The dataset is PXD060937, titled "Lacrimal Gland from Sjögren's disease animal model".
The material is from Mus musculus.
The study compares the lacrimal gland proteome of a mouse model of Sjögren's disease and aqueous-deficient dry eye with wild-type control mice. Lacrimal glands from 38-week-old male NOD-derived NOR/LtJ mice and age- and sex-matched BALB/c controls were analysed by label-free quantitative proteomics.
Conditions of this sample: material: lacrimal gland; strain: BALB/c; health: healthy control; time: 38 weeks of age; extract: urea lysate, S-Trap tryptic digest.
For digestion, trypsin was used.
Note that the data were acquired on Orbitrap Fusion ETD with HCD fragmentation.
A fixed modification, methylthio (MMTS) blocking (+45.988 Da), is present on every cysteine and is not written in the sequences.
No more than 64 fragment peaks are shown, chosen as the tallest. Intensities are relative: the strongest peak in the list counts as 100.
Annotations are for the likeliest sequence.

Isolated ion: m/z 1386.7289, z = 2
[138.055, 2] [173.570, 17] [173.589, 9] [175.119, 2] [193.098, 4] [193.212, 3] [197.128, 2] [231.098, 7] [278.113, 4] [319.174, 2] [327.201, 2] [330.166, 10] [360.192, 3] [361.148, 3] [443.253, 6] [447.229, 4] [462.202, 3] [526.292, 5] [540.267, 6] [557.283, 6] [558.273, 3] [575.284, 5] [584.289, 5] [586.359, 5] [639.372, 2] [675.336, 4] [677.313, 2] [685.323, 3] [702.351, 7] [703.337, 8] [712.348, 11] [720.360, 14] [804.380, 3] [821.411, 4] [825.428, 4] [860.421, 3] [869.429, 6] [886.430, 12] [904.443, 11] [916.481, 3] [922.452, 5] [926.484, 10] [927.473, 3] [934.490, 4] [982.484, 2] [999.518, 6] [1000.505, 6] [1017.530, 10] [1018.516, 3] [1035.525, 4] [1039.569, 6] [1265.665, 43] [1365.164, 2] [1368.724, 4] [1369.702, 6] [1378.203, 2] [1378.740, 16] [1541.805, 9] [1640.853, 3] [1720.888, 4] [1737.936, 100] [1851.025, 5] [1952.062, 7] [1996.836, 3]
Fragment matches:
1737.936	y16
1265.665	y12
1378.740	y13
720.360	b6
904.443	b8-H2O
712.348	y7
1017.530	b9-H2O
926.484	y9
330.166	b3
1541.805	y14
703.337	b6-NH3
231.098	b2
1952.062	y18
702.351	b6-H2O
443.253	b4
540.267	b5-NH3
557.283	b5
1039.569	y10
922.452	b8
1851.025	y17
584.289	y5
821.411	b7
1035.525	b9
825.428	y8
1720.888	y16-NH3
447.229	y4
278.113	int. NY
360.192	int. PVY
804.380	b7-NH3
1018.516	b9-NH3
1640.853	y15
1378.203	precursor-NH3++
197.128	int. PV
319.174	y3
175.119	y1
327.201	int. VLN
Interpretation: TEVLNYTTIPVYLPEITIGAHQGSR
Certainty: 99%
Modified residues: none | Chemical formula: C125H198N32O39 | Error: -2.2 ppm | Source protein: NADH dehydrogenase [ubiquinone] 1 alpha subcomplex subunit 10, mitochondrial (Ndufa10, Q99LC3) | Residues: 302-326 | Protein's organism: Mus musculus | Order not fixed by the main ion series: T1-E2, P14-E15, G19-A20, G23-S24